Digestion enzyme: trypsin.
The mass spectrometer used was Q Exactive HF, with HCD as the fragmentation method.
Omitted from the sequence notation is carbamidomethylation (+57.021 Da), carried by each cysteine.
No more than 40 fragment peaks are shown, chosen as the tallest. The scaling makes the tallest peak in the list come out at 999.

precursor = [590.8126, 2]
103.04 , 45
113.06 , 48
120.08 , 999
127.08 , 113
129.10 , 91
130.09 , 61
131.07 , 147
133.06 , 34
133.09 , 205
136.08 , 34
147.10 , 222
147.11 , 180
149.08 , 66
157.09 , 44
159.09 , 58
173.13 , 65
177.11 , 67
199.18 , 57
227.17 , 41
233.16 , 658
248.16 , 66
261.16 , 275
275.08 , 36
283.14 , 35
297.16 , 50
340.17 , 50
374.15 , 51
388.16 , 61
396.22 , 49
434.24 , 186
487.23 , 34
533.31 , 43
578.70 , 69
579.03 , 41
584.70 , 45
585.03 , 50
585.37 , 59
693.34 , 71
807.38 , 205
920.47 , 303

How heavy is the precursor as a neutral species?
Taking the proton mass 1.00728 off the m/z and then multiplying by 2 gives 1179.611 Da.

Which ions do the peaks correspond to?
120.08 (imm. F); 233.16 (a2); 920.47 (y7); 261.16 (b2); 807.38 (y6); 434.24 (y3); 147.11 (y1); 129.10 (y1-18); 693.34 (y5); 248.16 (y2); 388.16 (LNC internal); 130.09 (y1-17); 159.09 (imm. W); 199.18 (LL-28 internal); 374.15 (NCV internal); 533.31 (y4); 227.17 (LL internal); 275.08 (NC internal); 487.23 (LNCV internal)

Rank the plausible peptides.
1. FLLNCVWTK | 0.99

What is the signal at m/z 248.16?
The ion at m/z 248.16 is y2, corresponding to the last 2 residues (TK), charge 1+.

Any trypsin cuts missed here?
No missed sites.

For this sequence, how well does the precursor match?
Using the theoretical m/z of 590.8128, one obtains an error of -0.3 ppm.

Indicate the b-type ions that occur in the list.
b2.